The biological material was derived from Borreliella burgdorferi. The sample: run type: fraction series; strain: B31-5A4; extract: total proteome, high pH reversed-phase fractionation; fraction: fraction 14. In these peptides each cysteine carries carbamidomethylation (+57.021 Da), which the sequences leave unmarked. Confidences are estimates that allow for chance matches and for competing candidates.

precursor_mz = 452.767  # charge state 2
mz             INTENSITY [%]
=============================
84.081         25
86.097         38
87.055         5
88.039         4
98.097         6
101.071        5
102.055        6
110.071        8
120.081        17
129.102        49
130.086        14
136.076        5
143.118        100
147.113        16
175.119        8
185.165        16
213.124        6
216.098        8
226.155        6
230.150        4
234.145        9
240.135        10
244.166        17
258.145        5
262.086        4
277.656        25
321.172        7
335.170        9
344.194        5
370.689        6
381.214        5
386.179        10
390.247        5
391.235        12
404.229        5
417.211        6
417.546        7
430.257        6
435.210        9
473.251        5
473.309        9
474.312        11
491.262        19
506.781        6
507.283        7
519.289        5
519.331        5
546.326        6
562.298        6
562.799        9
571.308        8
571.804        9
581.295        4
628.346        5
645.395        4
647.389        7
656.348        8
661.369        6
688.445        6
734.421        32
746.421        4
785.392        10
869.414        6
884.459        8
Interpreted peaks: 147.113 (y1 +K) | 391.235 (y3 +LM) | 519.331 (y4 +K) | 647.389 (y5 +Q) | 734.421 (y6 +S) | 258.145 (b2 +[+42.0106]-KS) | 129.102 (y1-H2O) | 130.086 (y1-NH3) | 240.135 (b2-H2O) | 143.118 (a1) | 230.150 (a2) | 344.194 (SQK internal) | 84.081 (immonium K-NH3) | 86.097 (immonium L/I) | 101.071 (immonium Q)
Shortlist:
1. [+42.0106]-KSQKLMK, probability 99%
PTMs: acetylation on the N-terminus
Theoretical neutral mass: 903.5212 Da
Matched intensity: 46%
Bonds covered: 5 of 6
Residues whose order the peaks leave open: L5-M6